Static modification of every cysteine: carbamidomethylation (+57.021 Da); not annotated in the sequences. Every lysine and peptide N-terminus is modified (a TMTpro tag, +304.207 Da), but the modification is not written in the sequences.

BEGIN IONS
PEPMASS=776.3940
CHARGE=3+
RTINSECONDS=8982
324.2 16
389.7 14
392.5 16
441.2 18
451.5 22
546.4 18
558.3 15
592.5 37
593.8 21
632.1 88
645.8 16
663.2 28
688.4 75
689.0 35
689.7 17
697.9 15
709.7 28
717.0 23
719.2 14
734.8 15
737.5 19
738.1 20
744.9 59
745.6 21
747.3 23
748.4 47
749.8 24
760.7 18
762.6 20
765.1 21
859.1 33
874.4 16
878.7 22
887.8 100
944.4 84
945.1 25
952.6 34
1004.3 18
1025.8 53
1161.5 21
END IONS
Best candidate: ATDWNQAGGGLLDLGIYCV, possible, 60%
Measured neutral mass: 2326.160 Da
What each peak is: 441.2 = y3 | 952.6 = y8 | 592.5 = b3 | 546.4 = b7^2 | 632.1 = b10^2 | 688.4 = b11^2 | 744.9 = b12^2 | 859.1 = b14^2 | 887.8 = b15^2 | 944.4 = b16^2 | 1025.8 = b17^2 | 874.4 = b5-H2O | 878.7 = b15-H2O^2

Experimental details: Species sampled: Mus musculus. Sample details: material: retina; mixed conditions: nine mouse strains at 4, 12 and 18 months, both sexes, plus pooled carrier channel. Cleaved with trypsin. Mass spectrometer Orbitrap Eclipse, fragmentation CID. Low-resolution MS/MS; allow 0.5 m/z on fragment masses.